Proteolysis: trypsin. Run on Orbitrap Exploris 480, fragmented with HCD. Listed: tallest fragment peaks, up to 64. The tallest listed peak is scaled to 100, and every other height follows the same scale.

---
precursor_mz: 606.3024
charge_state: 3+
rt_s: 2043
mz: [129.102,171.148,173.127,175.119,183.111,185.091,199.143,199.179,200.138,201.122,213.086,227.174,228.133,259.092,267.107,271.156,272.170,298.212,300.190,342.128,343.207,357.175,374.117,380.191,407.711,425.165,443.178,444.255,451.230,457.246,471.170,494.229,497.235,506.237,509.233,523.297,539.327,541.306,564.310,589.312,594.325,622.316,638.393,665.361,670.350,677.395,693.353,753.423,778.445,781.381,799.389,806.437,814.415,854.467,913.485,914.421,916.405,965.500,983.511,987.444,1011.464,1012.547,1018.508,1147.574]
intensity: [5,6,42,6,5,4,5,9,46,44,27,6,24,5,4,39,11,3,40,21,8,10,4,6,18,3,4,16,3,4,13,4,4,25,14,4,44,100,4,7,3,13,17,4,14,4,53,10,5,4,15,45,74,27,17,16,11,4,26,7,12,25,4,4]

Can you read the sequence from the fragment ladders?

The precursor ion (m/z 606.3024, charge 3+) has a neutral mass of 1815.885 Da.

The y series is read from the C-terminus and starts from water plus a proton (19.018):
y1 175.119: +156.101 = R
y2 272.170: +97.051 = P
y3 343.207: +71.037 = A
y4 444.255: +101.048 = T
y5 541.306: +97.051 = P
y6 670.350: +129.044 = E
y7 799.389: +129.039 = E
y8 914.421: +115.032 = D
y9 1011.464: +97.043 = P
Step from the final y ion to the whole peptide (MH+): 805.43 = a gap of unknown composition

b ladder, read from the N-terminal end, beginning with a proton (1.007):
b? 380.191: +379.184 = a gap of unknown composition
b? 509.233: +129.042 = E
b? 622.316: +113.083 = L/I
b? 693.353: +71.037 = A
b? 806.437: +113.084 = L/I
b? 1018.508: +212.071 = possibly D + P

Partial sequence: [379.184 Da]ELALPDEEPTAPR. L is written for L/I.

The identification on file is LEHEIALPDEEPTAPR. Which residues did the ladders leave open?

379.184 = LEH (calculated 379.186)
The peptide's calculated mass is 1815.900 Da.

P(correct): 0.90
Peak labels: 541.306 [y5]; 693.353 [b6]; 806.437 [b7]; 271.156 [y5++]; 506.237 [y9++]; 342.128 [internal PDE]; 444.255 [y4]; 914.421 [y8]; 799.389 [y7]; 670.350 [y6]; 509.233 [b4]; 471.170 [internal PDEE]; 622.316 [b5]; 1011.464 [y9]; 272.170 [y2]; 343.207 [y3]; 380.191 [b3]; 175.119 [y1]; 778.445 [a7]; 497.235 [y9-H2O++]; 523.297 [y5-H2O]; 781.381 [y7-H2O]; 374.117 [internal DEE]; 1018.508 [b9]; 665.361 [a6]; 594.325 [a5]; 451.230 [internal HEIA]; 298.212 [internal IAL]